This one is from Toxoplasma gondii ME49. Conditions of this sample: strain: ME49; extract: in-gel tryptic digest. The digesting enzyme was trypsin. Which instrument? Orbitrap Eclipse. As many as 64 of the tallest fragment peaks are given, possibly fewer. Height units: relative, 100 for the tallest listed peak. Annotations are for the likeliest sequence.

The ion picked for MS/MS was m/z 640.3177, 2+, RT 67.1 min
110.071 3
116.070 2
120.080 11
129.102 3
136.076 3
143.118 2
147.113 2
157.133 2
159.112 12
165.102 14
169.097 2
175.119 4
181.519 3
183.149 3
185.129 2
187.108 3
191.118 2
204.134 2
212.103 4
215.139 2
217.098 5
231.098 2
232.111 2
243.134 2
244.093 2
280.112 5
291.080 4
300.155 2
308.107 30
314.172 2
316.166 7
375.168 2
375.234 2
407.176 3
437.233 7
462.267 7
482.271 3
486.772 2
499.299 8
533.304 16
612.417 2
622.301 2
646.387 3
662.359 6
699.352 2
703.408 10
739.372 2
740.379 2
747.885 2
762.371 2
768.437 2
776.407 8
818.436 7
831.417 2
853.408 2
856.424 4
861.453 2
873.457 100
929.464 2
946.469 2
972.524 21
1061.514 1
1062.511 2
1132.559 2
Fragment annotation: {"y1 +R": 175.119, "y4 +PNI": 499.299, "y5 +Y": 662.359, "y6 +N": 776.407, "y7 +P": 873.457, "y7^2": 437.233, "y8 +V": 972.524, "y8^2": 486.772, "y9 +C[Carbamidomethyl]": 1132.559, "b2 +FC[Carbamidomethyl]": 308.107, "b3 +V": 407.176, "y4-NH3": 482.271, "y7-NH3": 856.424, "a2": 280.112, "int. PN": 212.103, "int. PNY": 375.168, "imm F": 120.080, "imm Y": 136.076}
Putative peptide: FC[Carbamidomethyl]VPNYPNIR [0.99]
Modified residues: carbamidomethylation on C2
Formula: C58H86N16O15S
Monoisotopic mass: 1278.6179 Da
Precursor error: +2.3 ppm
Source protein: Dihydrolipoyl dehydrogenase (PDHE3II, S8F5G1)
Protein positions: 351-360
Taxon: Toxoplasma gondii
Stretches of unproven order: P7-I9